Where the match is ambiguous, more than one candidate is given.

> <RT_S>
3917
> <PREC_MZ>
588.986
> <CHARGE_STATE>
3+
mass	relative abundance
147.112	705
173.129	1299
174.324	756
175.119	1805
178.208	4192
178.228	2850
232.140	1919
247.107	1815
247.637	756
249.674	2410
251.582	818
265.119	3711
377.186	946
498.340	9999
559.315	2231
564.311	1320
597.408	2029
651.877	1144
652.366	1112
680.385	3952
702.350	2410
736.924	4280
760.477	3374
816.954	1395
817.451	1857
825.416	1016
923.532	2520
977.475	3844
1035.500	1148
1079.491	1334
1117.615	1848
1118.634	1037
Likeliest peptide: EYLK(gg)GHYYVPLLR [99%]
Mods: a diglycine remnant of ubiquitin on K4
Calculated monoisotopic mass: 1763.9359 Da
Matched intensity: 53%
Backbone bonds with an ion: 8 of 12
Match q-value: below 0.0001
Source protein: Ankyrin repeat and LEM domain-containing protein 2 (ANKLE2, Q86XL3)
Precursor neutral mass: 1763.936 Da
Peak identities: 175.119 (y(1)), 249.674 (y(4) 2+), 265.119 (a(2)), 498.340 (y(4)), 559.315 (y(9) 2+), 597.408 (y(5)), 680.385 (y(10) 2+), 736.924 (y(11) 2+), 760.477 (y(6)), 923.532 (y(7)), 1117.615 (y(9))

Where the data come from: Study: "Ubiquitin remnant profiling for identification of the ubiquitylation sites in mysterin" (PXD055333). The analysed material came from Homo sapiens. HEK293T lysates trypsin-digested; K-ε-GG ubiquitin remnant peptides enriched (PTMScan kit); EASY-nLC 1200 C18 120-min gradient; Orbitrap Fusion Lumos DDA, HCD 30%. Sample conditions: strain: HEK293T; material: cells; genotype: mysterin RING finger mutant (H4014N) overexpression; extract: K-ε-GG ubiquitin remnant peptide enrichment. Proteolysis: trypsin. Precursors were fragmented using HCD; instrument: Orbitrap Fusion Lumos.